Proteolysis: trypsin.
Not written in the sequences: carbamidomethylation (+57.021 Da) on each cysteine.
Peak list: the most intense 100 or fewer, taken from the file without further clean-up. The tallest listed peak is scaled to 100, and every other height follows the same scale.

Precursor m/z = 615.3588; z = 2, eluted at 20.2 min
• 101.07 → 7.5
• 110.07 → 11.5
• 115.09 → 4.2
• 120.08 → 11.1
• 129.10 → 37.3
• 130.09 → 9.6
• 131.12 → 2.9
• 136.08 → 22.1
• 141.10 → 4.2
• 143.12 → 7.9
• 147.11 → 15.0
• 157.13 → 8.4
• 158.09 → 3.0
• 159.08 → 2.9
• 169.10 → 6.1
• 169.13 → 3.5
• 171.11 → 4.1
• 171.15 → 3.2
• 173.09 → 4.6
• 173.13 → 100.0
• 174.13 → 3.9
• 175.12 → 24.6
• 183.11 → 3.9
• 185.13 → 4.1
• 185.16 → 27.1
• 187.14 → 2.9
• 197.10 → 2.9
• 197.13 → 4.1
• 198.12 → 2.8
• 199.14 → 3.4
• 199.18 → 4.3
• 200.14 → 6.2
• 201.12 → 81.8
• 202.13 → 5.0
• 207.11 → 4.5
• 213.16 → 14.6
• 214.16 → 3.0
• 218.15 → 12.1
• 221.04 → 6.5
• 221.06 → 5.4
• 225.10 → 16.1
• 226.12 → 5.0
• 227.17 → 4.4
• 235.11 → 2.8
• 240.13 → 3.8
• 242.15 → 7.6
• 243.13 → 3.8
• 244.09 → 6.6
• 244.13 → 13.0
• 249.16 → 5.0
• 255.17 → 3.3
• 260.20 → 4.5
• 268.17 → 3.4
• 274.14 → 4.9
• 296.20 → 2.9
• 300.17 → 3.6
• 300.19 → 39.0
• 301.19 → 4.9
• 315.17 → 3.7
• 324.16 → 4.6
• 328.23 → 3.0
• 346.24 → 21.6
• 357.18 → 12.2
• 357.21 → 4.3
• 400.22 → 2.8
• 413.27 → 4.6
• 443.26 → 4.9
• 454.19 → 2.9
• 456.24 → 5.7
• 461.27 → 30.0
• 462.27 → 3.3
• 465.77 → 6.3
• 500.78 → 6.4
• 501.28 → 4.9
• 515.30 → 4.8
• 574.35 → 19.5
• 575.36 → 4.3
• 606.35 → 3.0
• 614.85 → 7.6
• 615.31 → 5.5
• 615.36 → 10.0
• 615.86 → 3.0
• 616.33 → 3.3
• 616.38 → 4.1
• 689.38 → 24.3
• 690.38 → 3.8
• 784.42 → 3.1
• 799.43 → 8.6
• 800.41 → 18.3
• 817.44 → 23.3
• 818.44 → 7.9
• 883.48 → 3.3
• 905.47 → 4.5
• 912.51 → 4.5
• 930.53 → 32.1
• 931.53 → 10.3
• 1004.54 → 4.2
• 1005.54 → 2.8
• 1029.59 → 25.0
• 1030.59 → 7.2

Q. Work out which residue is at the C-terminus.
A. The residue is lysine (K).

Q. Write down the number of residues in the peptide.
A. The peptide is 11 residues long.

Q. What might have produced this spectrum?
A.
#1 SIVLQDIN[+0.9840]KAK | 99%

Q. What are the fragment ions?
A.
a2+ 173.13
b2+ 201.12
b3+ 300.19
y1-H2O+ 129.10
y8+ 930.53
y4+ 461.27
internal IV-CO 185.16
y9+ 1029.59
y6+ 689.38
y7+ 817.44
y3+ 346.24
y5+ 574.35
y7-NH3+ 800.41
y1+ 147.11
internal IV 213.16
internal N[+0.9840]K 244.13
internal LQD 357.18
y2+ 218.15
y8+ isotope 931.53
y1-NH3+ 130.09
y7-H2O+ 799.43
y7+ isotope 818.44
internal LQ 242.15
immonium Q 101.07
y9+ isotope 1030.59
internal QD 244.09
y8++ 465.77
y2-H2O+ 200.14
internal VLQD 456.24
b2+ isotope 202.13
y4-H2O+ 443.26
b3+ isotope 301.19
y9++ 515.30
b4+ 413.27
y8-H2O+ 912.51
y5+ isotope 575.36
internal IN[+0.9840]K 357.21
b2-H2O+ 183.11
a2+ isotope 174.13
y6+ isotope 690.38
internal N[+0.9840]KA 315.17
y4+ isotope 462.27
internal IV isotope 214.16
y3-H2O+ 328.23
precursor-H2O++ 606.35
y7-H2O++ 400.22